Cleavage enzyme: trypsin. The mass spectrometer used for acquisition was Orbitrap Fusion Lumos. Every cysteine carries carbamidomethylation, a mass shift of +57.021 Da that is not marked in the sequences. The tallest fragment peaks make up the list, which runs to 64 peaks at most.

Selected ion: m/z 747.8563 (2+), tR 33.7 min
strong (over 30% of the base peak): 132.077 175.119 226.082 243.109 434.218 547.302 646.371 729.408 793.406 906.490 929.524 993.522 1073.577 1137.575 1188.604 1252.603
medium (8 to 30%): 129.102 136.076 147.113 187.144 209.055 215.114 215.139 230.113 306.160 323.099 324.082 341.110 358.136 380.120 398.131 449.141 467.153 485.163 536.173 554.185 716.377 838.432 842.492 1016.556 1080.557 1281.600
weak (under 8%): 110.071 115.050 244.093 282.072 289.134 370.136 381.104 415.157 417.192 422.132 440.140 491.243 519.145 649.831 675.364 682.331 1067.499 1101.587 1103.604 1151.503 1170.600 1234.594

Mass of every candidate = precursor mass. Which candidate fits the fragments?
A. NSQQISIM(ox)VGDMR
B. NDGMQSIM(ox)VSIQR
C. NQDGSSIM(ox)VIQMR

Pick C, NQDGSSIM(ox)VIQMR.

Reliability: 99%
Interpreted peaks: y(11)-CH4SO (1188.60); y(11) (1252.60); y(6) (793.41); y(3) (434.22); y(4) (547.30); b(2) (243.11); y(10)-CH4SO (1073.58); y(6)-CH4SO (729.41); y(10) (1137.58); b(2)-NH3 (226.08); y(5) (646.37); y(8) (993.52); y(8)-CH4SO (929.52); y(7) (906.49); y(1) (175.12); y(2) (306.16); y(7)-CH4SO (842.49); y(9)-CH4SO (1016.56); b(3) (358.14); y(9) (1080.56); b(4)-NH3 (398.13); b(3)-NH3 (341.11); a(2) (215.11); b(5)-NH3 (485.16); y(11)-H2O (1234.59); internal-QD (244.09); y(3)-NH3 (417.19); b(4) (415.16); y(2)-NH3 (289.13)